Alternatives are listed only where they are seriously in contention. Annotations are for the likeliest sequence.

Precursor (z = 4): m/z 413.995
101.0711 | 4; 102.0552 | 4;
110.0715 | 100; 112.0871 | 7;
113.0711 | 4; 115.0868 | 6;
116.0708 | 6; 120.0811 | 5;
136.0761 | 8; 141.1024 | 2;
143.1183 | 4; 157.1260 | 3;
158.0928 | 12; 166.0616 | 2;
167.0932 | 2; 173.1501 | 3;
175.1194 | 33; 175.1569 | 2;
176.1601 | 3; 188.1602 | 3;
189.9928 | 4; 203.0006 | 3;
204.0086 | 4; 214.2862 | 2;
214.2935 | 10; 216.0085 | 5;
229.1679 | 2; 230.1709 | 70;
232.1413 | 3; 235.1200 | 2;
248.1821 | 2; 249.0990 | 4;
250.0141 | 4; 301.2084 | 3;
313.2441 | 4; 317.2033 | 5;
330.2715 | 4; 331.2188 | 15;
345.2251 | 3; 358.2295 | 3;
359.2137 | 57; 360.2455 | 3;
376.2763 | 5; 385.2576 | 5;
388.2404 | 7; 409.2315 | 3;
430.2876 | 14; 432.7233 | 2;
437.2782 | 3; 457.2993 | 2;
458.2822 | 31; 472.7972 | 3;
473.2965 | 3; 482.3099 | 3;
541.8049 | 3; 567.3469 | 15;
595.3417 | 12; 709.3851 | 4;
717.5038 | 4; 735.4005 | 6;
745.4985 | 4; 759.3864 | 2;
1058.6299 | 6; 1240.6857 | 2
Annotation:
175.1194: y1 +R
232.1413: y2 +G
345.2251: y3 +L
437.2782: y6^2 +GNK(tmt)
472.7972: y7^2 +A
1058.6299: y8 +N
359.2137: b1 +(tmt)-E
458.2822: b2 +V
595.3417: b3 +H
709.3851: b4 +N
158.0928: y1-NH3
331.2188: a1
430.2876: a2
567.3469: a3
102.0552: Imm-E
110.0715: Imm-H
112.0871: Imm-R-NH3
230.1709: cleaved tag
473.2965: y7^2 iso1
Top candidate: (tmt)-EVHNAGNK(tmt)LGR, near certain
Modifications: a TMT 6/10/11-plex tag on the N-terminus and a TMT 6/10/11-plex tag on K8 | Molecular formula: C65[13C]8H123N21[15N]2O20 | Theoretical neutral mass: 1651.9524 Da | Backbone bonds with an ion: 8 of 10 | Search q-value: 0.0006 | Protein match: Rab GTPase-binding effector protein 1 (RABEP1, Q15276) | Residues: 521-531 | Measured neutral mass: 1651.951 Da | Order taken from the database: G6-K8

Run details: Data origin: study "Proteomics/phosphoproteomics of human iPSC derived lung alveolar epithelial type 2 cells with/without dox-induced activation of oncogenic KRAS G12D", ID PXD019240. The sample under study is from Homo sapiens. Digested with trypsin. Acquired on Q Exactive HF-X. These are deconvoluted peaks, so an ion of higher charge, the precursor included, can appear at its 1+ m/z.